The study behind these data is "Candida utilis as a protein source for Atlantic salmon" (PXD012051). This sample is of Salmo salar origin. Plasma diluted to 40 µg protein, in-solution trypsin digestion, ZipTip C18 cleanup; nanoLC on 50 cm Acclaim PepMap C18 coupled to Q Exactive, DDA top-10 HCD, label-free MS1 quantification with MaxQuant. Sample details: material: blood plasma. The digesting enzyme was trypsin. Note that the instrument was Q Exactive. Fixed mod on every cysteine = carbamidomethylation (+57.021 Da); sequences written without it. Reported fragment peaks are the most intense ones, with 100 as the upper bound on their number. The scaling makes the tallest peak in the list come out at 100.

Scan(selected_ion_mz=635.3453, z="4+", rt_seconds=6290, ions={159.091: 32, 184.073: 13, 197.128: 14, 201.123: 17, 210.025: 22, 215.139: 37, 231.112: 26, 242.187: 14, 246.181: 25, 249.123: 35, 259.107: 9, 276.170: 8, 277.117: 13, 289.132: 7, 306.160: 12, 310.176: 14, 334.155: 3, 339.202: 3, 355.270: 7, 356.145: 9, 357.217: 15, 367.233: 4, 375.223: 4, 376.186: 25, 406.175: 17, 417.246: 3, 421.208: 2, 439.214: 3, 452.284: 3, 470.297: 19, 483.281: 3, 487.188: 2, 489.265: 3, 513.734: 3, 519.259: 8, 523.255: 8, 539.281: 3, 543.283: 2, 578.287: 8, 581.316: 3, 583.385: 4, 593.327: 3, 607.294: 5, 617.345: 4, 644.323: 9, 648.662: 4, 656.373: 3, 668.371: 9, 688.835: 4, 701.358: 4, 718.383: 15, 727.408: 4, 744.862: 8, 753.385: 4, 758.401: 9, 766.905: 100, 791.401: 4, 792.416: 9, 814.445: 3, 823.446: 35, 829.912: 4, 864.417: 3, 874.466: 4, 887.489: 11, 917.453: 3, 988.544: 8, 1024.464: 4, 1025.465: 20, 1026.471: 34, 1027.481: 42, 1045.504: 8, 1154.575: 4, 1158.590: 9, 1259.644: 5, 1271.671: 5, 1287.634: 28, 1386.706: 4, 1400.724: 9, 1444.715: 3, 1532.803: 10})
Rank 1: EFFIDLKLPYSAVRNEQLEVK
Probability correct: 0.90
Other possibilities: -
Mods: none
Molecular formula: C118H184N28O34
Monoisotopic mass: 2537.3530 Da
Intensity explained: 39%
Bonds covered: 8 of 20
Measured neutral mass: 2537.352 Da
Fragment annotation:
ion	m/z
y2	246.181
a2	249.123
b2-H2O	259.107
b2	277.117
int(LKL)	355.270
y3	375.223
int(FID)	376.186
b3-H2O	406.175
int(YSAV)	421.208
y4-H2O	470.297
int(FIDL)	489.265
b4-H2O	519.259
int(FFID)	523.255
y10++	593.327
y12++	718.383
y13++	766.905
y14-H2O++	814.445
y14++	823.446
y15++	887.489
b8-H2O	988.544
y13	1532.803